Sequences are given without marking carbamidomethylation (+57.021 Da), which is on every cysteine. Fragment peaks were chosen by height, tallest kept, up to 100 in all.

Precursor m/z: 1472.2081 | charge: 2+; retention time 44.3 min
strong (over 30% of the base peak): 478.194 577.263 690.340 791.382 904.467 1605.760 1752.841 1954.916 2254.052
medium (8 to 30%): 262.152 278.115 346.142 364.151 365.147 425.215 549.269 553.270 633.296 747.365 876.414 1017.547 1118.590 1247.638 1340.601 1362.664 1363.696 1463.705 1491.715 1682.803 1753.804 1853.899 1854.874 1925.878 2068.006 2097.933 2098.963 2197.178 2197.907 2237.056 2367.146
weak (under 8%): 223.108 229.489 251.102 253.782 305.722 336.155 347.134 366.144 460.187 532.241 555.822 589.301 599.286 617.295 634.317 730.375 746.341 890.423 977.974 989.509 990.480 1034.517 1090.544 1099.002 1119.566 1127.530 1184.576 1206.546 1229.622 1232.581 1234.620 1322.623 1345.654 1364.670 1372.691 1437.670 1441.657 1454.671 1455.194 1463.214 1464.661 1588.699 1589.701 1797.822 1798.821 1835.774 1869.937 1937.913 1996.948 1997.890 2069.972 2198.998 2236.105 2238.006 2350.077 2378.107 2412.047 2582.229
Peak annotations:
- 262.152: y2 +SR
- 425.215: y3 +Y
- 553.270: y4 +Q
- 791.382: y6 +TH
- 904.467: y7 +I
- 1017.547: y8 +I
- 1118.590: y9 +T
- 1247.638: y10 +E
- 1362.664: y11 +D
- 1491.715: y12 +E
- 1605.760: y13 +N
- 1752.841: y14 +F
- 1853.899: y15 +T
- 1954.916: y16 +T
- 977.974: y16++
- 2068.006: y17 +L
- 1034.517: y17++
- 1127.530: y19++ +GE
- 2367.146: y20 +L
- 364.151: b3 +(+42.01)-ASY
- 478.194: b4 +N
- 577.263: b5 +V
- 690.340: b6 +L
- 747.365: b7 +G
- 876.414: b8 +E
- 989.509: b9 +L
- 1090.544: b10 +T
- 2254.052: b20
- 1229.622: y10-H2O
- 1345.654: y11-NH3
- 1588.699: y13-NH3
- 1937.913: y16-NH3
- 346.142: b3-H2O
- 460.187: b4-H2O
- 2236.105: b20-H2O
- 2237.056: b20-NH3
- 336.155: a3
- 549.269: a5
- 1463.214: precursor-H2O++
- 1463.705: precursor-NH3++
- 223.108: internal SY-CO
- 251.102: internal SY
- 278.115: internal YN
- 347.134: internal SYN-H2O
- 365.147: internal SYN
- 1589.701: y13-NH3 isotope
Call: (+42.01)-ASYNVLGELTTFNEDETIITHQYSR (near certain)
Modified residues: acetylation on the N-terminus | Formula: C129H195N33O46 | Theoretical neutral mass: 2942.3934 Da | Mass error: +2.8 ppm | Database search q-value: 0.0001 | Precursor neutral mass: 2942.402 Da | Order not fixed by the main ion series: A1-Y3, S24-R25

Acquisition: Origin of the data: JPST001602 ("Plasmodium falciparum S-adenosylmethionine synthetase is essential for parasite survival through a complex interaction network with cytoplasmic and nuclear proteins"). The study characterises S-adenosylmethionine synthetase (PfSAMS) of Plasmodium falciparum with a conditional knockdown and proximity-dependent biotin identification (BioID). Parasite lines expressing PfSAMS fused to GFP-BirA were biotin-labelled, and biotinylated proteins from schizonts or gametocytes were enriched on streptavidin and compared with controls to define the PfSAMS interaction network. The sample: organism: Plasmodium falciparum; strain: NF54; extract: streptavidin pull-down of biotinylated proteins; method: nanoLC-MS/MS Orbitrap Exploris 480 DDA positive mode. The enzyme used for digestion was trypsin. Fragmentation: HCD.